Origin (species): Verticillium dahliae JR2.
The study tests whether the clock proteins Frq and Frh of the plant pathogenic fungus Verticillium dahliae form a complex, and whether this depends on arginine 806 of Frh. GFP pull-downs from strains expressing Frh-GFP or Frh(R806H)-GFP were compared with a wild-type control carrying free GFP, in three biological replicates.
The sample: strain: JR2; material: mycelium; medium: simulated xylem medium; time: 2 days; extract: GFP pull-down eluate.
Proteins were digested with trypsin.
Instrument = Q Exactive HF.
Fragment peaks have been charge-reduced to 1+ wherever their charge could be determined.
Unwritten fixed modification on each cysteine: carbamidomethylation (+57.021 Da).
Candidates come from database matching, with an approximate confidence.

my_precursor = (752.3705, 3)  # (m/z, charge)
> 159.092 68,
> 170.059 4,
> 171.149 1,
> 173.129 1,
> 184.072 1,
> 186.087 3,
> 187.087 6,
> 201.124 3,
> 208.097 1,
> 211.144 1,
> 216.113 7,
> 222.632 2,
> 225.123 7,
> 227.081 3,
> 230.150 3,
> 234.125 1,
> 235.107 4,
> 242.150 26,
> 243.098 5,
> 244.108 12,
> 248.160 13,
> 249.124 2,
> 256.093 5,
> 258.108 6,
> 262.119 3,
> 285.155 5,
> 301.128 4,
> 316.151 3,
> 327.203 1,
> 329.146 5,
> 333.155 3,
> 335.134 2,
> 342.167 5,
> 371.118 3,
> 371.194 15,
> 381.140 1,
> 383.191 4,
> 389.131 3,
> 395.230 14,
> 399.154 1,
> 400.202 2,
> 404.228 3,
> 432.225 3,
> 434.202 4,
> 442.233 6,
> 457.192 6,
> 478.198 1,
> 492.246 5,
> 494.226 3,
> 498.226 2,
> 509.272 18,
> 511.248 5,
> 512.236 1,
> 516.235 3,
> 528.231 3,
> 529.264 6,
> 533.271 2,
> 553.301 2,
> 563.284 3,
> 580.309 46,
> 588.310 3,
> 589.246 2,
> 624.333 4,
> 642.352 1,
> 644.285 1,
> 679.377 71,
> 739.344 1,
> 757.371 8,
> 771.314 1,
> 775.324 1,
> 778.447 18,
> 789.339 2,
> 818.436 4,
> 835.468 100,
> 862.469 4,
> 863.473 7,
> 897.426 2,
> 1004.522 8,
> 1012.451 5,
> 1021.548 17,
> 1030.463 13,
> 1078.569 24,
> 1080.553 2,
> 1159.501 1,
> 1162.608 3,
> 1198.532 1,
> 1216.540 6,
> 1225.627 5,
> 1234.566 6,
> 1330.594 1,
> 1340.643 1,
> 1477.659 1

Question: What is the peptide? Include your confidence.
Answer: LQEASLDGTDFGWGVVANFTK (prob. 99%)

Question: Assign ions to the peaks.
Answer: imm(W) 159.092; int(SL-CO) 173.129; int(AN) 186.087; int(SL) 201.124; int(GW-CO) 216.113; b2-NH3 225.123; y2-H2O 230.150; int(NF-CO) 234.125; b2 242.150; int(GW) 244.108; y2 248.160; int(FT) 249.124; int(QE) 258.108; int(NF) 262.119; int(VAN) 285.155; int(GWG) 301.128; int(SLD) 316.151; int(GVVA) 327.203; int(QEA) 329.146; int(ANF) 333.155; b3 371.194; int(DGTD) 389.131; y3 395.230; int(VANF) 432.225; int(ANFT) 434.202; b4 442.233; y4-NH3 492.246; y4 509.272; b5-H2O 511.248; b5-NH3 512.236; b5 529.264; y5-NH3 563.284; y5 580.309; b6-H2O 624.333; b6 642.352; y6 679.377; b7 757.371; y7 778.447; y8-NH3 818.436; y8 835.468; b9-H2O 897.426; y9-NH3 1004.522; b10-H2O 1012.451; y9 1021.548; b10 1030.463; y10 1078.569; b12-H2O 1216.540; y11 1225.627; b12 1234.566; b14 1477.659

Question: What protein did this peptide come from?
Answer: ATP-dependent RNA helicase DOB1 (BJF96_g3877, A0AA44WN79), residues 709 to 729; it is shared, with other genes numbering 1.

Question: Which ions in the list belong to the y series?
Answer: y2, y3, y4, y5, y6, y7, y8, y9, y10 and y11.

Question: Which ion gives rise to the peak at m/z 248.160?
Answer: m/z 248.160 is assigned as y2, that is, the last 2 residues (TK), charge 1+.

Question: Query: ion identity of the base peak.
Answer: The peak at m/z 835.468 comes from y8, that is, the last 8 residues (GVVANFTK), charge 1+.